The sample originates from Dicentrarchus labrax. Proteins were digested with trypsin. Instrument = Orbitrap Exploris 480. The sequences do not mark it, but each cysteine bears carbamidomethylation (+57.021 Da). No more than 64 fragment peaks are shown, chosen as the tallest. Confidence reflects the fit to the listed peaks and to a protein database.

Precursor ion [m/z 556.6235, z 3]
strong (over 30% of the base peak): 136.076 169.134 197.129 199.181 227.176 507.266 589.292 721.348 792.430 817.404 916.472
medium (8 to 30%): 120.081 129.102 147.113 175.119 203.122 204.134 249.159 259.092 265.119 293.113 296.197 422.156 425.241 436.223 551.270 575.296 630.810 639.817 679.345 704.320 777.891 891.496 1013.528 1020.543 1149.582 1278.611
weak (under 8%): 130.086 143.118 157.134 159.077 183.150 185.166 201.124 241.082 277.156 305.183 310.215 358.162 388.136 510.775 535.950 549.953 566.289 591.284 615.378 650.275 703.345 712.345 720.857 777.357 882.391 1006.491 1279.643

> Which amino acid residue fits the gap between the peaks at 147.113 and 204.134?
The spacing of 57.021 matches glycine (G), whose residue mass is 57.021.

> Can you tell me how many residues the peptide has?
A total of 14 residues.

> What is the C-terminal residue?
Lysine, symbol K.

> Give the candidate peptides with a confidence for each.
LLYQ[+0.9840]EEVLKDMTGK
Chance of being right: 99%
Could also be: none found

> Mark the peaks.
147.113: y(1), 204.134: y(2), 305.183: y(3), 436.223: y(4), 679.345: y(6), 792.430: y(7), 891.496: y(8), 1020.543: y(9), 510.775: y(9)^2, 1149.582: y(10), 575.296: y(10)^2, 639.817: y(11)^2, 721.348: y(12)^2, 777.891: y(13)^2, 227.176: b(2), 129.102: y(1)-18, 130.086: y(1)-17, 566.289: y(10)-18^2, 630.810: y(11)-18^2, 712.345: y(12)-18^2, 199.181: a(2), 159.077: int TG, 241.082: int Q[+0.9840]E-18, 249.159: int LY-28, 259.092: int Q[+0.9840]E, 265.119: int YQ[+0.9840]-28, 277.156: int LY, 293.113: int YQ[+0.9840], 358.162: int EEV, 388.136: int Q[+0.9840]EE, 422.156: int YQ[+0.9840]E, 136.076: imm. Y

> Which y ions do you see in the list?
y1, y2, y3, y4, y6, y7, y8, y9, y10, y11, y12 and y13.